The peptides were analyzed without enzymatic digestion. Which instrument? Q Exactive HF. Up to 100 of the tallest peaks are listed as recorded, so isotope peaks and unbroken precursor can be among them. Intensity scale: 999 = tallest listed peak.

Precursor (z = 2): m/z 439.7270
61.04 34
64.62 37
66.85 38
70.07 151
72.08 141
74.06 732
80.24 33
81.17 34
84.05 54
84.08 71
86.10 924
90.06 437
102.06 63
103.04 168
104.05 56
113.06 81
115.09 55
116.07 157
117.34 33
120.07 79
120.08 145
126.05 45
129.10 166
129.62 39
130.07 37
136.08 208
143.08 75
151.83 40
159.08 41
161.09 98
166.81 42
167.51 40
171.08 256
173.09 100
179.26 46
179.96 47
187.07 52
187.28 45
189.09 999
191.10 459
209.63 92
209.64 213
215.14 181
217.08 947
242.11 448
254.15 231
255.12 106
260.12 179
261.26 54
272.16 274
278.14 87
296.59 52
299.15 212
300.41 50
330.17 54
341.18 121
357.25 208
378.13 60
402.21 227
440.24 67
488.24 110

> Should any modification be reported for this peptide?
No.

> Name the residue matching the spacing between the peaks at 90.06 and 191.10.
For a gap of 101.04, the match is threonine (T), with residue mass 101.05.

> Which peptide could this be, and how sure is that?
SEITGLSTA (firm)

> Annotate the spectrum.
189.09 -> a2, 217.08 -> b2, 86.10 -> L/I immonium, 74.06 -> T immonium, 191.10 -> y2, 90.06 -> y1, 272.16 -> int. ITG, 254.15 -> int. ITG-H2O, 215.14 -> int. IT, 260.12 -> y3-H2O, 488.24 -> b5, 173.09 -> y2-H2O, 278.14 -> y3, 102.06 -> E immonium, 84.05 -> E-H2O immonium, 330.17 -> b3, 159.08 -> int. TG

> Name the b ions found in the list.
b2, b3 and b5.